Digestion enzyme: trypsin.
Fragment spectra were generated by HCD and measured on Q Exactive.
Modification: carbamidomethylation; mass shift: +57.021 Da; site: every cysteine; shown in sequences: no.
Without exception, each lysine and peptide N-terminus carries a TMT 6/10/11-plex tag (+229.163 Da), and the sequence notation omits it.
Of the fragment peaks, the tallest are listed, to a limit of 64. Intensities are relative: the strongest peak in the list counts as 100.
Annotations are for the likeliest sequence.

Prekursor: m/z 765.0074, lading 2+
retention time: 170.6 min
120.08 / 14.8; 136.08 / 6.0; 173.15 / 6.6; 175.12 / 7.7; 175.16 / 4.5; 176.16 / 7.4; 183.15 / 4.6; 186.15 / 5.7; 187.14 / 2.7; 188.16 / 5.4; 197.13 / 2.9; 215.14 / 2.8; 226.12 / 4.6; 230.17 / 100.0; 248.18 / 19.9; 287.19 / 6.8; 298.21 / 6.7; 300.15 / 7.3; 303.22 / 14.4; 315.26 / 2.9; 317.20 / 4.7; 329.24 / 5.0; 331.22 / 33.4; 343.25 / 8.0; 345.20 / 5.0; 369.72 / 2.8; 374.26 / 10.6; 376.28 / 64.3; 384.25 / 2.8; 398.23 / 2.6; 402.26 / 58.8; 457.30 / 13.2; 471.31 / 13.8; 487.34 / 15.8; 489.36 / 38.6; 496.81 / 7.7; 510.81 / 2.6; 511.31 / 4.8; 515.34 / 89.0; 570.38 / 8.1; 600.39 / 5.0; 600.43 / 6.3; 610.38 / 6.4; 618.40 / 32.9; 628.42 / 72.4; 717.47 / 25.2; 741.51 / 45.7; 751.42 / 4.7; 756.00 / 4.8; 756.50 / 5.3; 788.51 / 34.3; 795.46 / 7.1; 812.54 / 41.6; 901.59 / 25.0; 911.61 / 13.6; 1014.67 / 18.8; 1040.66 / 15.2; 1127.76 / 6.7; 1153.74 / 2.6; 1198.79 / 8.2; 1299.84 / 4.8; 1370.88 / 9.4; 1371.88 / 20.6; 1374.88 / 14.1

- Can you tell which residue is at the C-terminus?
  K, that is, lysine.

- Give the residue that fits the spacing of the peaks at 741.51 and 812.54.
  The residue mass of alanine (A) is 71.04, which matches the gap of 71.03.

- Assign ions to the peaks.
  tag ion at 230.17 | internal-ALL at 298.21 | internal-AVE at 300.15 | a_1 at 303.22 | b_1 at 331.22 | a_2 at 374.26 | y_1 at 376.28 | b_2-H2O at 384.25 | b_2 at 402.26 | a_3 at 487.34 | y_2 at 489.36 | b_3 at 515.34 | y_3-H2O at 600.39 | a_4 at 600.43 | y_3 at 618.40 | b_4 at 628.42 | y_4 at 717.47 | b_5 at 741.51 | parent-H2O(2+) at 756.00 | parent-H2O(2+) isotope at 756.50 | y_5 at 788.51 | b_6 at 812.54 | y_6 at 901.59 | b_7 at 911.61 | y_7 at 1014.67 | b_8 at 1040.66 | y_8 at 1127.76 | b_9 at 1153.74 | y_9 at 1198.79

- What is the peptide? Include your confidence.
  1. TALLLAVELK: 99%

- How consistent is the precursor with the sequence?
  The error is -0.2 ppm relative to the theoretical m/z of 765.0076.

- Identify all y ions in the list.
  y1, y2, y3, y4, y5, y6, y7, y8 and y9.

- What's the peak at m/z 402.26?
  The peak at m/z 402.26 is the ion b_2, which here means the first 2 residues (TA), charge 1+.

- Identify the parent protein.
  2-5A-dependent ribonuclease (RNASEL, Q05823), residues 275 to 284.